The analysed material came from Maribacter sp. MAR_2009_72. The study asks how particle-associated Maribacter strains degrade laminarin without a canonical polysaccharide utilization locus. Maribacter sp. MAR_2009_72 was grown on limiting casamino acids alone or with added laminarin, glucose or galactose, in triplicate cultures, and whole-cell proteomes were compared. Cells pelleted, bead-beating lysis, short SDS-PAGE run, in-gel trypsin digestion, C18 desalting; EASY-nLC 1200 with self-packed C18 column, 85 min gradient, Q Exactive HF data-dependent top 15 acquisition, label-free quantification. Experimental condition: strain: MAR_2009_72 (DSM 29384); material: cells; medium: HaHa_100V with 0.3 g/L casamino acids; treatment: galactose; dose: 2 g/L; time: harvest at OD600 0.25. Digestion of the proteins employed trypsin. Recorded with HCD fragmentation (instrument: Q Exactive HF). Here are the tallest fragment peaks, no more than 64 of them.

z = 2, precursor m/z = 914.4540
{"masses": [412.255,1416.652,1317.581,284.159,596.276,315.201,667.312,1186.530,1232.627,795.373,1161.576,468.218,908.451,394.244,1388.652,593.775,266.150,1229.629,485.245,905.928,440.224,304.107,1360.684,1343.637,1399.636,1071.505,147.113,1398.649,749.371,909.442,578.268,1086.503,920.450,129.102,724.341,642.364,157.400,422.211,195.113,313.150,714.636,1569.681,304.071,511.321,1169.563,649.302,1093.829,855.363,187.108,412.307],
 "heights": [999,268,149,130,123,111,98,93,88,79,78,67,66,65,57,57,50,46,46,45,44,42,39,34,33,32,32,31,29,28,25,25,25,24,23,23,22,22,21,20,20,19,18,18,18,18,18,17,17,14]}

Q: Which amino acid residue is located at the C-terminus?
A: It is lysine (K).

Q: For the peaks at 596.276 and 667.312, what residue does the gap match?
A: Gap 71.036: alanine (A), residue mass 71.037.

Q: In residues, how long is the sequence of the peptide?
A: Number of residues: 18.

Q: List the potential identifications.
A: AGTTHQAGALYDMVPPAK
Match probability: 99%

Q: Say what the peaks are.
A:
- y1-18, 129.102
- y1, 147.113
- int. PP, 195.113
- int. PPA, 266.150
- b4-18, 313.150
- y3, 315.201
- y4-18, 394.244
- y4, 412.255
- a5, 440.224
- b5, 468.218
- y5, 511.321
- b6-18, 578.268
- b12^2, 593.775
- b6, 596.276
- y6, 642.364
- b7-18, 649.302
- b7, 667.312
- b8, 724.341
- y14^2, 749.371
- b9, 795.373
- b10, 908.451
- y8, 920.450
- y12, 1232.627
- b13, 1317.581
- y13, 1360.684
- a14, 1388.652
- b14-18, 1398.649
- b14-17, 1399.636
- b14, 1416.652

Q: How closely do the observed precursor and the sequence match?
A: Theory gives m/z 914.4565; the error is then -2.8 ppm.